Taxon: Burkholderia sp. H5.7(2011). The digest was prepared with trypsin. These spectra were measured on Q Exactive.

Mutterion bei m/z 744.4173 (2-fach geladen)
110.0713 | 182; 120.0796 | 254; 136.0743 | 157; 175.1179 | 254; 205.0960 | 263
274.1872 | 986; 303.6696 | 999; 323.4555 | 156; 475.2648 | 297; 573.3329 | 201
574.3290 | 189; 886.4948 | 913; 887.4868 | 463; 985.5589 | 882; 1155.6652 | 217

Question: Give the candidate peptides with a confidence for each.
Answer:
1) FGAGGLVEALIADVR	99%

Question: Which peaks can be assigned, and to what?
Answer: 175.1179 y1; 274.1872 y2; 573.3329 y5; 886.4948 y8; 985.5589 y9; 1155.6652 y11; 205.0960 b2; 120.0796 immonium F

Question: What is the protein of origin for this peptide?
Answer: ATP-dependent helicase HrpA (NCTC10661_06035, A0AAE8NK69, Burkholderia cepacia), residues 991 to 1005; the same sequence is also encoded elsewhere (other genes: 18).

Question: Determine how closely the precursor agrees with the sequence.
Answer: Error in ppm: +3.8 (calculated m/z 744.4145).